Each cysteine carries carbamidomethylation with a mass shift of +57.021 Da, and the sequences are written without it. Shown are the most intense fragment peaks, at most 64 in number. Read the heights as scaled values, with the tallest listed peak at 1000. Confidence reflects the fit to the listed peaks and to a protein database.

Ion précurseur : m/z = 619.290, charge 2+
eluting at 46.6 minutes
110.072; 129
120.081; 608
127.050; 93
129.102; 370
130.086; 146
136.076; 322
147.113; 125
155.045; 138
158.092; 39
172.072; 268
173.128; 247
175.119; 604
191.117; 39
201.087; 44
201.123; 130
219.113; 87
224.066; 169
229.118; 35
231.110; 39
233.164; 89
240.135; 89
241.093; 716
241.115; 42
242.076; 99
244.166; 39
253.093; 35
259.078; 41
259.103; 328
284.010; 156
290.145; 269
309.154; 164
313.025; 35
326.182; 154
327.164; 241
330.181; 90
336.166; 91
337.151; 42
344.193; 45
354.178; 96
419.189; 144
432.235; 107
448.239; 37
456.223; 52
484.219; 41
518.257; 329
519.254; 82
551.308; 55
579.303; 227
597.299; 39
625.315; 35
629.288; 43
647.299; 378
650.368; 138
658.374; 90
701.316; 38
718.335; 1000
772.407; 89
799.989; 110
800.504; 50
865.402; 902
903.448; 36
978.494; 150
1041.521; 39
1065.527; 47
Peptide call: GNSLFAEVEDR at M+1
How sure: highly likely
Modifications: none | Share of listed intensity explained: 64% | Source protein: Protein Spindly (SPDL1, Q96EA4) | Protein's organism: Homo sapiens | Precursor neutral mass: 1236.565 Da (M+1 peak)
Peaks accounted for:
110.072; 129 "unassigned"
120.081; 608 "imm F"
127.050; 93 "unassigned"
129.102; 370 "unassigned"
130.086; 146 "unassigned"
136.076; 322 "unassigned"
147.113; 125 "unassigned"
155.045; 138 "b2-NH3"
158.092; 39 "y1-NH3"
172.072; 268 "b2"
173.128; 247 "int. SL-CO"
175.119; 604 "y1"
191.117; 39 "int. FA-CO"
201.087; 44 "int. AE"
201.123; 130 "int. SL"
219.113; 87 "int. FA"
224.066; 169 "unassigned"
229.118; 35 "int. EV"
231.110; 39 "a3"
233.164; 89 "unassigned"
240.135; 89 "unassigned"
241.093; 716 "b3-H2O"
241.115; 42 "unassigned"
242.076; 99 "b3-NH3"
244.166; 39 "unassigned"
253.093; 35 "unassigned"
259.078; 41 "unassigned"
259.103; 328 "b3"
284.010; 156 "unassigned"
290.145; 269 "y2"
309.154; 164 "unassigned"
313.025; 35 "unassigned"
326.182; 154 "unassigned"
327.164; 241 "unassigned"
330.181; 90 "unassigned"
336.166; 91 "unassigned"
337.151; 42 "unassigned"
344.193; 45 "unassigned"
354.178; 96 "b4-H2O"
419.189; 144 "y3"
432.235; 107 "unassigned"
448.239; 37 "unassigned"
456.223; 52 "unassigned"
484.219; 41 "unassigned"
518.257; 329 "y4"
519.254; 82 "b5"
551.308; 55 "unassigned"
579.303; 227 "unassigned"
597.299; 39 "unassigned"
625.315; 35 "unassigned"
629.288; 43 "y5-H2O"
647.299; 378 "y5"
650.368; 138 "unassigned"
658.374; 90 "unassigned"
701.316; 38 "b7-H2O"
718.335; 1000 "y6"
772.407; 89 "unassigned"
799.989; 110 "unassigned"
800.504; 50 "unassigned"
865.402; 902 "y7"
903.448; 36 "unassigned"
978.494; 150 "y8"
1041.521; 39 "unassigned"
1065.527; 47 "y9"

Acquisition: The sample analysed here came from Homo sapiens. Peptides were generated by digestion with trypsin. How were the ions fragmented? By HCD.